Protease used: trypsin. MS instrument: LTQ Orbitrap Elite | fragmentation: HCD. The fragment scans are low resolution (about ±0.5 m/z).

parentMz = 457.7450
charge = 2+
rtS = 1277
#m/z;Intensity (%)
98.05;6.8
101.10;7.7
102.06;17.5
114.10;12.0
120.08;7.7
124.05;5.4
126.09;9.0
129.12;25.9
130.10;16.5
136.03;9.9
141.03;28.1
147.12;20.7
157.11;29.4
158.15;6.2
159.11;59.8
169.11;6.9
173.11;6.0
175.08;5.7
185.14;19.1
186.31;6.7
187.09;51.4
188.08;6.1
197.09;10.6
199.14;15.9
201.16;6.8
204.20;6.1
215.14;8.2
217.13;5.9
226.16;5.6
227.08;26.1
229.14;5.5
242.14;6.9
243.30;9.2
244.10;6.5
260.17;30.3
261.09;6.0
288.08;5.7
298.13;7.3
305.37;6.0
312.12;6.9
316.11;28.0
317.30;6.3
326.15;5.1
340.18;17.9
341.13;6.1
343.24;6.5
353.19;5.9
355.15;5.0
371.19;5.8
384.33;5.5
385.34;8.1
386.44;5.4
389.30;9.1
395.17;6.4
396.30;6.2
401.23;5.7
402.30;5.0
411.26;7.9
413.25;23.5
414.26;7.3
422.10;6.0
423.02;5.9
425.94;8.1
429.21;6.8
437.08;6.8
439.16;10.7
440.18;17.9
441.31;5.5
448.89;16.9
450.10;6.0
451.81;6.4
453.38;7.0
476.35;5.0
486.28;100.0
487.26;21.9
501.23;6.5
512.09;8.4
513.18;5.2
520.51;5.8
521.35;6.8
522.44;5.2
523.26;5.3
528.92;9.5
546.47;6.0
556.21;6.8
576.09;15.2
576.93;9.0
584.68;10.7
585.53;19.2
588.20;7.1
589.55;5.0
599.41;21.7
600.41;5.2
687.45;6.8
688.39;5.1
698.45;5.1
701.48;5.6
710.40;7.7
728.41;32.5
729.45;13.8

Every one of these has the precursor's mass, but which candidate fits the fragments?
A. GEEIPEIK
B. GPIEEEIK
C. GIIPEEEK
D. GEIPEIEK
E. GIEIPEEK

Answer: A (GEEIPEIK). Matched b and y ions per candidate: 10 for A, 4 for B, 3 for C, 5 for D and 3 for E.

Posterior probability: 99%
Fragment annotation: {"y4": 486.28, "a2": 159.11, "b2": 187.09, "y6": 728.41, "y2": 260.17, "b3": 316.11, "y1-H2O": 129.12, "y4 isotope": 487.26, "y5": 599.41, "y1": 147.12, "precursor-H2O^2": 448.89, "y6 isotope": 729.45, "y3": 389.30, "b4-H2O": 411.26, "y6-H2O": 710.40, "b3-H2O": 298.13, "y2-H2O": 242.14, "b2-H2O": 169.11, "b4": 429.21, "y3-H2O": 371.19, "a3": 288.08, "y5 isotope": 600.41}